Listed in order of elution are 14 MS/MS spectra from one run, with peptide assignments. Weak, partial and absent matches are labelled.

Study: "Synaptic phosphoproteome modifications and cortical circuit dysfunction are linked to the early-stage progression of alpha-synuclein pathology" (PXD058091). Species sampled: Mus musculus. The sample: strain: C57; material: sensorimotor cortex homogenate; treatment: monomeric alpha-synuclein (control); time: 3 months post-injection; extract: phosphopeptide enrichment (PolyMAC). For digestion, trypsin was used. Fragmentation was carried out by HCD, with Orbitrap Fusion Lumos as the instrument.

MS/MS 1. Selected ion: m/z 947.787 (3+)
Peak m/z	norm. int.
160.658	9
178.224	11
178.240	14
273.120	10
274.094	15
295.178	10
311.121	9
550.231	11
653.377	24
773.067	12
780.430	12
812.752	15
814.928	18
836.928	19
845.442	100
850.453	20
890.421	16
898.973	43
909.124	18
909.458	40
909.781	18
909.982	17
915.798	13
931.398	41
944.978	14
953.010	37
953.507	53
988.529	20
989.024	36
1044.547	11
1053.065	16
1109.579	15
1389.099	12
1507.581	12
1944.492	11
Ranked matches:
1) ASGGSS(ph)PNQASKPSASLSSHNRPPVQGR (uncertain)
2) ASGGS(ph)SPNQASKPSASLSSHNRPPVQGR (outside chance)
The site of the modification is ambiguous.
Marked peaks for the first candidate: 845.442 y16^2+; 953.507 y18^2+ 13C; 953.010 y18^2+; 989.024 y19^2+ 13C; 653.377 y6; 988.529 y19^2+; 836.928 y16-NH3^2+; 1109.579 y21^2+; 273.120 b4

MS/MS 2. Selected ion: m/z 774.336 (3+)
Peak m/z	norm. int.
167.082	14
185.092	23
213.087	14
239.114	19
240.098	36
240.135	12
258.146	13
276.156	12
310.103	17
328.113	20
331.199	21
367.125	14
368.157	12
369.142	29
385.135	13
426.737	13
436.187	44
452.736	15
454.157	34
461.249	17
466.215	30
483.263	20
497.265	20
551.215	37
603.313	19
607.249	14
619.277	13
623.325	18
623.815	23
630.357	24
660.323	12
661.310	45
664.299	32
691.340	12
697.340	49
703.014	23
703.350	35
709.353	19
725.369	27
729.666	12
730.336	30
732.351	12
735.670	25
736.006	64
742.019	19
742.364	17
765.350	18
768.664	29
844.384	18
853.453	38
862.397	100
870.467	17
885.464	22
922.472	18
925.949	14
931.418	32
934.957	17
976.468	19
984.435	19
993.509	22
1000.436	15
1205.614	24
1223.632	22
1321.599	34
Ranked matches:
1) QQEVTRKS(ph)APSS(ph)PTLDC(cam)EK (uncertain)
2) QQEVTRKSAPS(ph)S(ph)PTLDC(cam)EK (uncertain)
The site of the modification is ambiguous.
Protein match: Nuclear distribution protein nudE-like 1 (Ndel1, Q9ERR1)
Marked peaks for the first candidate: 862.397 y7; 436.187 y3; 853.453 b7-NH3; 551.215 y4; 240.098 b2-NH3; 664.299 y5; 931.418 y8-H3PO4; 466.215 y8-H3PO4^2+; 768.664 precursor-NH3^3+; 369.142 b3-NH3; 725.369 b6-NH3; 239.114 b2-H2O; 844.384 y7-H2O; 765.350 y6; 607.249 y10^2+; 258.146 y2-H2O; 426.737 b7-H2O^2+; 276.156 y2; 368.157 b3-H2O

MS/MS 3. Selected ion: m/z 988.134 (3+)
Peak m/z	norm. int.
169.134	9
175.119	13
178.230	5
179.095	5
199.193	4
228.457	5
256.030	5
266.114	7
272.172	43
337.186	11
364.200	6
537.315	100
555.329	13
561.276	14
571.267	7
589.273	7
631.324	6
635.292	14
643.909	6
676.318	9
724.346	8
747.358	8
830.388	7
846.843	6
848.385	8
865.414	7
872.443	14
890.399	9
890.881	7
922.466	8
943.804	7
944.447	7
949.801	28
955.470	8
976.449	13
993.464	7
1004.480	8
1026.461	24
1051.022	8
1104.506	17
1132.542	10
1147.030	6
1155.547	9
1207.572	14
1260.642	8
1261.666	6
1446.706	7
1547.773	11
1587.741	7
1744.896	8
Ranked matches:
1) QGPVSHSATQQPVTADKQQSHDPVS(ph)PR (probable)
Modifications: phosphorylation on S25
Elemental formula: C120H193N40O46P
Backbone bonds with an ion: 6 of 26
Protein match: WW domain-containing adapter protein with coiled-coil (Wac, Q924H7)
Residues whose order the peaks leave open: Q1-T9, P12-D22, P23-S25
Marked peaks: 537.315 y5-H3PO4; 272.172 y2; 1104.506 b11-NH3; 561.276 b11^2+; 872.443 y16-H3PO4^2+; 635.292 y5; 976.449 b10-NH3; 175.119 y1; 1547.773 y14-H3PO4; 1132.542 y10-H3PO4; 1155.547 b22-H2O^2+; 848.385 b9-NH3; 1004.480 y9-H3PO4; 1260.642 y11-H3PO4; 955.470 precursor-H3PO4^3+; 1051.022 y19-H3PO4^2+; 589.273 b6-NH3; 266.114 b3-NH3; 993.464 b10; 865.414 b9; 1446.706 y13-H3PO4; 1587.741 b16-NH3; 364.200 b4-H2O

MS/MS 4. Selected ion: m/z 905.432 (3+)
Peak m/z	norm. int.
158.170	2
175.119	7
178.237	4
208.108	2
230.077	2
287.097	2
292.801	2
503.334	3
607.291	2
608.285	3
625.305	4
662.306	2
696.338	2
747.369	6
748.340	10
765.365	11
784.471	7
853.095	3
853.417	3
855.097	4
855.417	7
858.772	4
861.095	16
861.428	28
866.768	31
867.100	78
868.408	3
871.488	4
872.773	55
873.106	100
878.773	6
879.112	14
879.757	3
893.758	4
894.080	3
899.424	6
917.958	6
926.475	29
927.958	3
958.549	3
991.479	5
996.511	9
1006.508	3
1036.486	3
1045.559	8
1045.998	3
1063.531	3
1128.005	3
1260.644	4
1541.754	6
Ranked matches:
1) QPQRDAS(ph)PGRGSHSQSSSPGALTLGR (probable)
Modifications: phosphorylation on S7
Elemental formula: C106H177N40O42P
Backbone bonds with an ion: 10 of 25
Protein match: Synapsin-1 (Syn1, O88935)
Residues whose order the peaks leave open: Q1-D5, P8-R10, G11-H13, S14-Q15, P19-G25
Marked peaks: 873.106 precursor-H3PO4^3+ 13C; 872.773 precursor-H3PO4^3+; 926.475 y19^2+; 765.365 b7-H3PO4; 996.511 y21-H3PO4^2+; 1045.559 y11; 175.119 y1; 784.471 y8; 899.424 precursor-H2O^3+; 1541.754 y16; 917.958 y19-NH3^2+; 1260.644 y13; 625.305 b5; 871.488 y9; 608.285 b5-NH3; 958.549 y10; 1036.486 y21-H2O^2+; 208.108 b2-H2O; 607.291 b5-H2O; 696.338 b6

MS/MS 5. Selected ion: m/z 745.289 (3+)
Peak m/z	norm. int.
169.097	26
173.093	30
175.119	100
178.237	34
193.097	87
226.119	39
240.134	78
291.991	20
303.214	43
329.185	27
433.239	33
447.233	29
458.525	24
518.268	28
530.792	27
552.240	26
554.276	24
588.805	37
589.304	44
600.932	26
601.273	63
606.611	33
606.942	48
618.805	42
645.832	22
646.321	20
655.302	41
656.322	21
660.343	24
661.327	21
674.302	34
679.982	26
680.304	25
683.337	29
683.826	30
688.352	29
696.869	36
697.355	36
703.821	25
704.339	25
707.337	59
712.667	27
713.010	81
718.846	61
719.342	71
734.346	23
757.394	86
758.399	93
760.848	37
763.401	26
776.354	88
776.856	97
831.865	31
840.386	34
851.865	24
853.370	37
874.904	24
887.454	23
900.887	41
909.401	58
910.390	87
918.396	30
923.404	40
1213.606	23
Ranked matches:
1) GYS(ph)S(ph)QDAEEQDREFEKR (favoured)
2) GY(ph)SS(ph)QDAEEQDREFEKR (outside chance)
3) GY(ph)S(ph)SQDAEEQDREFEKR (outside chance)
The site of the modification is ambiguous.
Protein match: 182 kDa tankyrase-1-binding protein (Tnks1bp1, P58871)
Marked peaks for the first candidate: 175.119 y1; 776.856 y12^2+ 13C; 776.354 y12^2+; 193.097 a2; 719.342 y11^2+ 13C; 718.846 y11^2+; 303.214 y2; 618.805 y9^2+; 840.386 y13^2+; 831.865 y13-NH3^2+; 874.904 y14-H3PO4^2+; 554.276 y8^2+

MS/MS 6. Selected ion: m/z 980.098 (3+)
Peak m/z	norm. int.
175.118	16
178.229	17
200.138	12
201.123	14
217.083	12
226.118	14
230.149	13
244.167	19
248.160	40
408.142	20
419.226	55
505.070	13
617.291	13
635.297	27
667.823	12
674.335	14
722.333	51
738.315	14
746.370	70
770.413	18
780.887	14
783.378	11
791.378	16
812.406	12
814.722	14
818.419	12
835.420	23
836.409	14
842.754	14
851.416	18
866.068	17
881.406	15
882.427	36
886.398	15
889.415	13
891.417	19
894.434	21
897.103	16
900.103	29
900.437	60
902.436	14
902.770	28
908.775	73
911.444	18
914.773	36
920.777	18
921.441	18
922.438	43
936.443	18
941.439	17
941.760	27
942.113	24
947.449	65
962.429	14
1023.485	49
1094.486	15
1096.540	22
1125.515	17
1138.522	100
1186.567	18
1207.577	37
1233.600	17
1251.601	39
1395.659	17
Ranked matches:
1) LSTS(ph)PATRDEAAS(ph)PGAKDTSLSSEGNTK (favoured)
2) LST(ph)SPATRDEAAS(ph)PGAKDTSLSSEGNTK (outside chance)
The site of the modification is ambiguous.
Protein match: Transcription factor 20 (Tcf20, Q9EPQ8)
Marked peaks for the first candidate: 1138.522 y11; 746.370 y15^2+; 947.449 precursor-H3PO4^3+; 419.226 y4; 722.333 y7; 1023.485 y10; 922.438 y9; 248.160 y2; 635.297 y6; 835.420 y8; 1186.567 y24-H3PO4^2+; 911.444 b9-H3PO4; 738.315 b7; 780.887 y16-H3PO4^2+; 226.118 PGA internal; 201.123 b2; 617.291 y6-H2O; 230.149 y2-H2O

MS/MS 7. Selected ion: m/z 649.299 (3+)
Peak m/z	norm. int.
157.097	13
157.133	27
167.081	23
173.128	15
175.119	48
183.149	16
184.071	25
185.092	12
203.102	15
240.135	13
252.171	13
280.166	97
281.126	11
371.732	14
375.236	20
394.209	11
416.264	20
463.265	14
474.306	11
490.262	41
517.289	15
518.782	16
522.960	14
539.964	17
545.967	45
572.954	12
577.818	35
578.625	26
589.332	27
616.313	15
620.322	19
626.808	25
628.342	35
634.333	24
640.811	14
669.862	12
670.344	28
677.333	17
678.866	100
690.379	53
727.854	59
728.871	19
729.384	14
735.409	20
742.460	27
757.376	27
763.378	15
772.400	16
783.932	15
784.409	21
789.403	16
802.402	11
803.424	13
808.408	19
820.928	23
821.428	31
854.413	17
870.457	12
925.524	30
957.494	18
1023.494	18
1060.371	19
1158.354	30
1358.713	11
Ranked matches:
1) GGS(ph)PLTTTQGGS(ph)PTKLQR (secure)
Modifications: phosphorylation on S3 and phosphorylation on S12
Elemental formula: C74H130N24O33P2
Backbone bonds with an ion: 7 of 17
Protein match: Catenin delta-2 (Ctnnd2, O35927)
Residues whose order the peaks leave open: G1-L5, T8-Q9, G10-S12, P13-K15, L16-Q17
Marked peaks: 678.866 y13-H3PO4^2+; 727.854 y13^2+; 175.119 y1; 577.818 y11-H3PO4^2+; 628.342 y12-H3PO4^2+; 925.524 y9-H3PO4; 742.460 y6; 626.808 y11^2+; 184.071 b3-H3PO4; 735.409 y14-H3PO4^2+; 416.264 y3; 1023.494 y9; 677.333 y12^2+; 783.932 y15-H3PO4^2+; 463.265 y9-H3PO4^2+; 371.732 y6^2+; 394.209 b5-H3PO4; 281.126 b4-H3PO4

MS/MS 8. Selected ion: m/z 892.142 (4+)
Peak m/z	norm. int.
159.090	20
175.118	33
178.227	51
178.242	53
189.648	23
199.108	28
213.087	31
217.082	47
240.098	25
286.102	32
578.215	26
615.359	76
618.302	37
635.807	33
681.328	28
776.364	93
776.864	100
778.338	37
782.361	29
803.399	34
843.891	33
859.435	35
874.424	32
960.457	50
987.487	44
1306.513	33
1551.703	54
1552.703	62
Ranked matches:
1) TDSFSNTASS(ph)PDATSPTGPLPSDQHQEDSGKAPR (outside chance)
2) TDSFSNTASSPDATS(ph)PTGPLPSDQHQEDSGKAPR (outside chance)
3) TDS(ph)FSNTASSPDATSPTGPLPSDQHQEDSGKAPR (outside chance)
4) TDSFSNTAS(ph)SPDATSPTGPLPSDQHQEDSGKAPR (outside chance)
The site of the modification is ambiguous.
Marked peaks for the first candidate: 776.864 y14^2+ 13C; 776.364 y14^2+; 615.359 y6; 1552.703 y14 13C; 1551.703 y14; 960.457 y18^2+; 217.082 b2; 987.487 y9; 618.302 y11-NH3^2+; 859.435 y8; 175.118 y1; 286.102 b3-H2O; 213.087 PD internal; 199.108 PT internal

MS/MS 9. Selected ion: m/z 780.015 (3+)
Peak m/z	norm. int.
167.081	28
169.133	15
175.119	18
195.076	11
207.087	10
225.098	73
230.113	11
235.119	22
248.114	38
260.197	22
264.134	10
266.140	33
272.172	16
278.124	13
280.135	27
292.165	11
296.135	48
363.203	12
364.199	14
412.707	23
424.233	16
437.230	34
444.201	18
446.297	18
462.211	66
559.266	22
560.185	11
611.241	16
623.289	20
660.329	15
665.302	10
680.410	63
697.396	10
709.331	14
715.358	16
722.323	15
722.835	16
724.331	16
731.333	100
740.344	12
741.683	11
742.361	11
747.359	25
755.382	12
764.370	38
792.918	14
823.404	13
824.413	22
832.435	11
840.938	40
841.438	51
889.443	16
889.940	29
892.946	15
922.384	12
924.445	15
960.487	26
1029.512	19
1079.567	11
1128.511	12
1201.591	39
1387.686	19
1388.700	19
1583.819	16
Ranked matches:
1) HSAPS(ph)PPVSVGS(ph)EEHPHSVLK (probable)
2) HSAPS(ph)PPVS(ph)VGSEEHPHSVLK (outside chance)
The site of the modification is ambiguous.
Modifications: phosphorylation on S5 and phosphorylation on S12
Elemental formula: C95H150N28O37P2
Backbone bonds with an ion: 6 of 20
Protein match: Purine-rich element-binding protein gamma (Purg, Q8R4E6)
Residues whose order the peaks leave open: H1-S2, P4-S5, P6-H15, P16-H17, S18-V19, L20-K21
Marked peaks for the first candidate: 225.098 b2; 462.211 b5-H3PO4; 680.410 y6; 841.438 y16-H3PO4^2+ 13C; 296.135 b3; 840.938 y16-H3PO4^2+; 1201.591 y11-H3PO4; 280.135 b6-H3PO4^2+; 747.359 precursor-H3PO4^3+; 260.197 y2; 559.266 b6-H3PO4; 1388.700 y13-H3PO4 13C; 1387.686 y13-H3PO4; 446.297 y4; 1583.819 y15-H3PO4; 924.445 y17-H3PO4^2+; 278.124 b3-H2O; 755.382 b8-H3PO4; 922.384 b9-H2O; 560.185 b5; 207.087 b2-H2O

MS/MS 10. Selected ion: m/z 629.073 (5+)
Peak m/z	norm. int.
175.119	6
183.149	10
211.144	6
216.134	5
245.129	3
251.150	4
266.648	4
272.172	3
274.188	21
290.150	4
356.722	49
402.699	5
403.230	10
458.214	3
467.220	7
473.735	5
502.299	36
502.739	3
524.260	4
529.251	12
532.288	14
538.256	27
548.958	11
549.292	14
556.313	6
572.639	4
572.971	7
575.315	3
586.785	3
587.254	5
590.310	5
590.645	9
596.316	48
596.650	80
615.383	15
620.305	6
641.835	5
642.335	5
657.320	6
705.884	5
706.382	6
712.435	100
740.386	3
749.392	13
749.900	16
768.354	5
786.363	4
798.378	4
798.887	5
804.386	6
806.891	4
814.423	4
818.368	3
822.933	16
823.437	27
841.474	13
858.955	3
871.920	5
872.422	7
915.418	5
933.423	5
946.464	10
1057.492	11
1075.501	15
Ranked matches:
1) LHHY(ph)DERSDGESDSPEKEAEFAPYPR (outside chance)
2) LHHYDERSDGESDS(ph)PEKEAEFAPYPR (outside chance)
3) LHHYDERSDGES(ph)DSPEKEAEFAPYPR (outside chance)
The site of the modification is ambiguous.
Marked peaks for the first candidate: 532.288 y4; 175.119 y1; 266.648 y4^2+; 251.150 b2; 272.172 y2

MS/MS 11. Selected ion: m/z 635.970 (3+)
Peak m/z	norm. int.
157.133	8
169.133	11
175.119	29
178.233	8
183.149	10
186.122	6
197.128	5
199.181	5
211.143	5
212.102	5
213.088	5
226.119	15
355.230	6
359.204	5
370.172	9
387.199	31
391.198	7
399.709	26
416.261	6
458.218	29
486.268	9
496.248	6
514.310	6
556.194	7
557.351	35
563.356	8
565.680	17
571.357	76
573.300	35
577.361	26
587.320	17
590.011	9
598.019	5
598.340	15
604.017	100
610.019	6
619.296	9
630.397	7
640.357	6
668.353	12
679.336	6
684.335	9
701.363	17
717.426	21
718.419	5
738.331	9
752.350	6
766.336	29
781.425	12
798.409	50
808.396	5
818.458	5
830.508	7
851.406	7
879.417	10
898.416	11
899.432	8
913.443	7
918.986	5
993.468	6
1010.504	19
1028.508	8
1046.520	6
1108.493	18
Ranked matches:
1) RTS(ph)MPLLNDPQSVPDR (uncertain)
2) RT(ph)SMPLLNDPQSVPDR (outside chance)
The site of the modification is ambiguous.
Protein match: Diacylglycerol kinase iota (Dgki, D3YWQ0)
Marked peaks for the first candidate: 798.409 y7; 573.300 y5; 387.199 y3; 175.119 y1; 458.218 b4-H3PO4; 766.336 b6; 399.709 y7^2+; 1010.504 b9-H3PO4; 1108.493 b9; 701.363 y6; 668.353 b6-H3PO4; 781.425 b7-H3PO4; 879.417 b7; 486.268 y4; 684.335 y6-NH3; 370.172 y3-NH3; 913.443 y8; 556.194 b4; 391.198 y7-NH3^2+; 993.468 b8

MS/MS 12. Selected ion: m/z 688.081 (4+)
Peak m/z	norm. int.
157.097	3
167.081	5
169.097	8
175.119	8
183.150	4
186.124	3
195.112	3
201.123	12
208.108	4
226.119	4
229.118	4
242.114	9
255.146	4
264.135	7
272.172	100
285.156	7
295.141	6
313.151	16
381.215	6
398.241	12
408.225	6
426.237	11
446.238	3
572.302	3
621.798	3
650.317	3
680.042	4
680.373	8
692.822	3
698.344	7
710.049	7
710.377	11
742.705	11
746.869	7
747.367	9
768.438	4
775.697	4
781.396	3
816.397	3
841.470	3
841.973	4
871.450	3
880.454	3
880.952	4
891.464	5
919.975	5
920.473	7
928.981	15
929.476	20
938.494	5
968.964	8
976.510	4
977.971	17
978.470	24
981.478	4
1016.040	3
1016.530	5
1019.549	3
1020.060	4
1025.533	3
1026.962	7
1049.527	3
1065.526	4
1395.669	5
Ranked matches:
1) SGPALPPEGTLARS(ph)PSIDS(ph)IQKDPR (outside chance)
2) SGPALPPEGTLARS(ph)PS(ph)IDSIQKDPR (outside chance)
3) SGPALPPEGTLARSPS(ph)IDS(ph)IQKDPR (outside chance)
The site of the modification is ambiguous.
Protein match: Catenin delta-2 (Ctnnd2, O35927)
Marked peaks for the first candidate: 272.172 y2; 313.151 b4; 398.241 a5; 426.237 b5; 242.114 b3; 747.367 b15-H2O^2+; 175.119 y1; 285.156 a4; 408.225 b5-H2O; 295.141 b4-H2O; 226.119 GPA internal; 255.146 y2-NH3; 816.397 y14-H3PO4^2+

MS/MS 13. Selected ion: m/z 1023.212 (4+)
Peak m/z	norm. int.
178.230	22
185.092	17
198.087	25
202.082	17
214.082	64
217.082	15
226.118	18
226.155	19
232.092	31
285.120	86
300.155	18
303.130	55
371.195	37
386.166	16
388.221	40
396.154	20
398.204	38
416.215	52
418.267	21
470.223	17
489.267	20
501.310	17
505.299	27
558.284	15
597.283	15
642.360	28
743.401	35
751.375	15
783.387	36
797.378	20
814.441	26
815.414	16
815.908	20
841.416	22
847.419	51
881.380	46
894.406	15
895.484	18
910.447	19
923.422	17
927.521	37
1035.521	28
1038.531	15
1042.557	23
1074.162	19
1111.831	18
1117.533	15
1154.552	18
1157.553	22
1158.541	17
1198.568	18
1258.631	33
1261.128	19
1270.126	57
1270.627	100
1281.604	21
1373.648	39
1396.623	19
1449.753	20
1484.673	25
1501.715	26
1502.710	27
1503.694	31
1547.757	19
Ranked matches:
1) SGSALLQS(ph)QS(ph)STEDPKDEPTELKQDSEDLATHSSALK (outside chance)
2) SGSALLQS(ph)QSS(ph)TEDPKDEPTELKQDSEDLATHSSALK (outside chance)
3) SGSALLQSQS(ph)S(ph)TEDPKDEPTELKQDSEDLATHSSALK (outside chance)
4) SGSALLQS(ph)QSST(ph)EDPKDEPTELKQDSEDLATHSSALK (outside chance)
The site of the modification is ambiguous.
Marked peaks for the first candidate: 1270.627 y23^2+ 13C; 285.120 b4-H2O; 214.082 b3-H2O; 1270.126 y23^2+; 303.130 b4; 416.215 b5; 388.221 a5; 1373.648 y13; 398.204 b5-H2O; 927.521 y9; 743.401 y7; 1258.631 y12; 232.092 b3; 1035.521 y19^2+; 642.360 y6; 1502.710 y14 13C; 505.299 y5; 1501.715 y14; 814.441 y8; 1484.673 y14-NH3; 1042.557 y10; 1157.553 y21^2+; 418.267 y4; 1261.128 y23-H2O^2+; 226.155 PK internal; 300.155 DLA internal; 1154.552 y11-NH3; 470.223 EDPK internal; 815.414 y15^2+; 217.082 SE internal

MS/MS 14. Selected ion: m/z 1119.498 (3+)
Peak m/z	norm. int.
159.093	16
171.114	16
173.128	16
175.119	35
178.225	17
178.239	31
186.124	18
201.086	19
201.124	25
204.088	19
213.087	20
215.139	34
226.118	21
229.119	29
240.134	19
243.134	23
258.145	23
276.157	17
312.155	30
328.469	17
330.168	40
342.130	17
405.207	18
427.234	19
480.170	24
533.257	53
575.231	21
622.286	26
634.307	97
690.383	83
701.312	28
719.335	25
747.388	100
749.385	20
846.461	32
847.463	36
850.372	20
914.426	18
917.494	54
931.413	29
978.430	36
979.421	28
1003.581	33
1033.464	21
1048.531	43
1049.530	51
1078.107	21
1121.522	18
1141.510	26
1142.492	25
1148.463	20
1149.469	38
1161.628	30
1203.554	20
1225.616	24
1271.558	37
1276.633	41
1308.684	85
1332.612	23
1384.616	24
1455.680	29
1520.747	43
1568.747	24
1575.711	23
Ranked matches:
1) LESLLGKYVEDTDGS(ph)S(ph)PEDLMAVLTGAEEK (uncertain)
2) LESLLGKYVEDT(ph)DGSS(ph)PEDLMAVLTGAEEK (outside chance)
3) LESLLGKYVEDT(ph)DGS(ph)SPEDLMAVLTGAEEK (outside chance)
The site of the modification is ambiguous.
Protein match: Reticulon-3 (Rtn3, Q9ES97)
Marked peaks for the first candidate: 747.388 y7; 634.307 y6; 917.494 y9; 533.257 y5; 1049.530 y10 13C; 1048.531 y10; 1520.747 b14; 1276.633 y12; 330.168 b3; 215.139 a2; 1003.581 b9; 846.461 y8; 1161.628 y11; 312.155 b3-H2O; 243.134 b2; 258.145 y2-H2O; 342.130 PED internal; 276.157 y2